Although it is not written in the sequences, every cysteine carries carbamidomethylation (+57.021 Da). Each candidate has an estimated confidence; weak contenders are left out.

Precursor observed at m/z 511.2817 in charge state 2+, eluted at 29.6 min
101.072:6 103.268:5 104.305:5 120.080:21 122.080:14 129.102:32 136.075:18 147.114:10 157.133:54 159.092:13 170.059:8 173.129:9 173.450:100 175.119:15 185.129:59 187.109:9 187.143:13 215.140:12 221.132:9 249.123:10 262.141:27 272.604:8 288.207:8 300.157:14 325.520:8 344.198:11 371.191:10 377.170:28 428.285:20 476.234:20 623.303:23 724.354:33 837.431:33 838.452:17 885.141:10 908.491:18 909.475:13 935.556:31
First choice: IALTFVDDK
Estimated probability: 99%
Runners-up: none found
Modifications: none
Theoretical neutral mass: 1020.5492 Da
Precursor error: -0.3 ppm
Backbone bonds with an ion: 7 of 8
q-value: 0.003
Measured neutral mass: 1020.549 Da
Fragment annotation:
- F immonium, 120.08
- y1-H2O, 129.10
- y1, 147.11
- a2, 157.13
- b2, 185.13
- int(LT-CO), 187.14
- int(LT), 215.14
- int(TF), 249.12
- y2, 262.14
- y3, 377.17
- y4, 476.23
- y5, 623.30
- y6, 724.35
- y7, 837.43

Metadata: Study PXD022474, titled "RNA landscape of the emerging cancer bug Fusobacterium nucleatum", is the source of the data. The sample was prepared from Fusobacterium nucleatum subsp. nucleatum ATCC 23726. The study maps the RNA landscape of Fusobacterium nucleatum and tests the regulatory sRNA FoxI by proteomics. Total protein or outer membrane fractions were analysed from bacteria carrying an empty vector, a FoxI overexpression plasmid, or a plasmid expressing the mutant FoxI-3C, with a gel region of interest analysed. Sample details: strain: ATCC 23726. Digestion was done with trypsin. For these measurements the instrument was Orbitrap Fusion and fragmentation was done by HCD.